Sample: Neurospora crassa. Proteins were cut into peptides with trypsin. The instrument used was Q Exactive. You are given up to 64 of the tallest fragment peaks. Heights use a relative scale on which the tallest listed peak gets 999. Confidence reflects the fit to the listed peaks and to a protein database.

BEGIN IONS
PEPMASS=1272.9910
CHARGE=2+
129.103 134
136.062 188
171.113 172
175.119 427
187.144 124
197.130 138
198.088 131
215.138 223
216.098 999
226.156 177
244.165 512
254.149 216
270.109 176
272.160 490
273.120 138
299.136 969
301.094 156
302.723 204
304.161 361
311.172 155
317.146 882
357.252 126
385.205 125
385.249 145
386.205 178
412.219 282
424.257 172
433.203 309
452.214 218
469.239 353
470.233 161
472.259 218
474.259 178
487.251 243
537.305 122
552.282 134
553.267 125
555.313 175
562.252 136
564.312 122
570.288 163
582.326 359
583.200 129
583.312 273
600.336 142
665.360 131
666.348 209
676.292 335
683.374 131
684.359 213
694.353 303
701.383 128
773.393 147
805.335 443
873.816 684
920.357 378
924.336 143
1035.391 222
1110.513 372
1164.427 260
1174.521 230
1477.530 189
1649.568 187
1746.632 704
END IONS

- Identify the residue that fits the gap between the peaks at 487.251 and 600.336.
  Observed 113.085, residue mass 113.084, matched to leucine or isoleucine (L/I).

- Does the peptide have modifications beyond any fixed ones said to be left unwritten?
  Yes. To be listed: phosphorylation on S12.

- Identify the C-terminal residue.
  It is arginine (R).

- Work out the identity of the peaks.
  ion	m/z
y1 +R	175.12
y2 +E	304.16
y3 +E	433.20
y4 +E	562.25
y5 +N	676.29
y6 +E	805.34
y7 +D	920.36
y8 +D	1035.39
y9 +E	1164.43
b2 +TN	216.10
b3 +T	317.15
b5 +LG	487.25
b6 +L	600.34
b7 +T	701.38
y12-H3PO4	1477.53
y14-H3PO4	1649.57
y15-H3PO4	1746.63
y15-H3PO4(2+)	873.82
y16-H3PO4(2+)	924.34
b2-H2O	198.09
b3-H2O	299.14
b4-H2O	412.22
b5-H2O	469.24
b6-H2O	582.33
b6-NH3	583.31
b7-H2O	683.37
b7-NH3	684.36
internal LG	171.11
internal TL-CO	187.14
internal TL-H2O	197.13
internal TL	215.14
internal TLG-H2O	254.15
internal PGD	270.11
internal TLG	272.16
internal NTLG	386.21

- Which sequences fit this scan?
  TNTLGLTPGDES(ph)DEDDENEEER
Match confidence: 99%

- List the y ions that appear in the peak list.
  y1, y2, y3, y4, y5, y6, y7, y8 and y9.

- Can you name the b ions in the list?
  b2, b3, b5, b6 and b7.

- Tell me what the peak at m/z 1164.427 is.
  m/z 1164.427 represents y9, namely the last 9 residues (EDDENEEER), charge 1+.

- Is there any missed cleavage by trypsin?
  No.